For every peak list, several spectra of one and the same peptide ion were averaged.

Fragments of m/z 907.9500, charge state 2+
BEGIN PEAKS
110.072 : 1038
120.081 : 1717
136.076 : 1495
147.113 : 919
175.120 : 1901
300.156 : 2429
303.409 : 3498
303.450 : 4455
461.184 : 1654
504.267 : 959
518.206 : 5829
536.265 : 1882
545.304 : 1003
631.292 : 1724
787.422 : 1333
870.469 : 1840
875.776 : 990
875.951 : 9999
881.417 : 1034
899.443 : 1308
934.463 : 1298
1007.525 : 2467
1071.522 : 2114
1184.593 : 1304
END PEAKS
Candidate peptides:
  C(pyrocam)GFLGLLHM(ox)EIIQER [99%]
Calculated mass: 1813.8855 Da; Explained intensity: 75%; Cleavages seen: 8 of 14; Protein match: Elongation factor 4 (lepA, P60785)
Assigned peaks:
mz,ion
875.95,precursor-CH4SO++
518.21,b5+
1007.53,y8-CH4SO+
1071.52,y8+
175.12,y1+
536.27,y8++
870.47,y7-CH4SO+
631.29,b6+
120.08,immonium F
461.18,b4+
787.42,y6+
899.44,precursor-NH3++
1184.59,y9+
934.46,y7+
110.07,immonium H
881.42,b8+
545.30,y4+
504.27,y8-CH4SO++

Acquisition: The analysed material came from Escherichia coli. The technique used to fragment the peptides was HCD.